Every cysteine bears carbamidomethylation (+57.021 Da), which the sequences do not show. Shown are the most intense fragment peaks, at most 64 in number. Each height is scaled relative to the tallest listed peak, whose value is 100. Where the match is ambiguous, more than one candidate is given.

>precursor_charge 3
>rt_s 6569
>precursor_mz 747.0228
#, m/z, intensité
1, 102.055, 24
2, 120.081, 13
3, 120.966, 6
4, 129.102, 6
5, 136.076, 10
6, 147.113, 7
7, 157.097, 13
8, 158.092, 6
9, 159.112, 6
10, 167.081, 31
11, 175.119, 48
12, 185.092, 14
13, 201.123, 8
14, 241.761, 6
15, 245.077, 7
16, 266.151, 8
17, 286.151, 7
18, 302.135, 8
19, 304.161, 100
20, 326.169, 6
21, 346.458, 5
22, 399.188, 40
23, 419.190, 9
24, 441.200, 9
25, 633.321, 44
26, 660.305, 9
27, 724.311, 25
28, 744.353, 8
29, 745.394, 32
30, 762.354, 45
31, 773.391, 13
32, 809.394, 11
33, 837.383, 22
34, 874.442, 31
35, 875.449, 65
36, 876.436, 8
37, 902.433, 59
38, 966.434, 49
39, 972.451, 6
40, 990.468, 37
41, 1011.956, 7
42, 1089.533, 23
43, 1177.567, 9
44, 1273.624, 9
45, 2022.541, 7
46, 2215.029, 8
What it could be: {"FRM(ox)ESGIEPSVDLETLDER": 0.99}
Calculated monoisotopic mass: 2238.0474 Da
Error: -0.4 ppm
Protein match: Glucose-induced degradation protein 8 homolog (GID8, Q9NWU2)
Protein positions: 49-67
Organism: Homo sapiens
Precursor neutral mass: 2238.047 Da
Order taken from the database: F1-G6, P9-S10, T15-L16
Annotated peaks: y1 (175.119); y2 (304.161); y3 (419.190); y5 (633.321); y6 (762.354); y7 (875.449); y8 (990.468); y9 (1089.533); y11 (1273.624); b6 (724.311); b7 (837.383); b8 (966.434); y1-NH3 (158.092); y2-H2O (286.151); y6-H2O (744.353); y8-H2O (972.451); b6-CH4SO (660.305); b7-CH4SO (773.391); b16-NH3^2 (902.433); a7 (809.394); internal PS-CO (157.097); internal PS-H2O (167.081); internal PS (185.092); internal DE (245.077); internal SVD (302.135); internal PSVD (399.188); immonium E (102.055); immonium F (120.081)

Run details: Derived from Homo sapiens. The sample: strain: primary human umbilical vein endothelial cells (HUVEC); material: cells; extract: nuclear protein fraction; treatment: untreated control; method: Q Exactive, data-dependent label-free. For digestion, trypsin was used. Fragmentation method: HCD.